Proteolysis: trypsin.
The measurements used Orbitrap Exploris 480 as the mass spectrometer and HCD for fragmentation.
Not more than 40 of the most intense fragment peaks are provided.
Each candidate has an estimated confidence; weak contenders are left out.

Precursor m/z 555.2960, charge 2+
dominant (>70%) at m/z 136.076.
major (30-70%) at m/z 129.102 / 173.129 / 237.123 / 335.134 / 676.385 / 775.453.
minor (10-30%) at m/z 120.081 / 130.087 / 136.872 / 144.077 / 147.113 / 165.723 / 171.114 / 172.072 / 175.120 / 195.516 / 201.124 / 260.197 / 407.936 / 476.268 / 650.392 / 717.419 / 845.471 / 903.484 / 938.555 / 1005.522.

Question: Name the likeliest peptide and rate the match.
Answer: NGYVTVSEIK (firm)

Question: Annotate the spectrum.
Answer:
y(1) 147.113
y(2) 260.197
y(4) 476.268
y(6) 676.385
y(7) 775.453
b(2) 172.072
b(3) 335.134
y(1)-18 129.102
y(1)-17 130.087
a(2) 144.077
int VT-28 173.129
int VT 201.124
immonium Y 136.076

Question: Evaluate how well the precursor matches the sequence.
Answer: The theoretical m/z is 555.2955, which gives an error of +0.9 ppm.

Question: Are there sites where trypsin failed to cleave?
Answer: There are none.

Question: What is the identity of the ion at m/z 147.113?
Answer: m/z 147.113 represents y(1), namely the last residue (K), charge 1+.

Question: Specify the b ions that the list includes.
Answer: b2 and b3.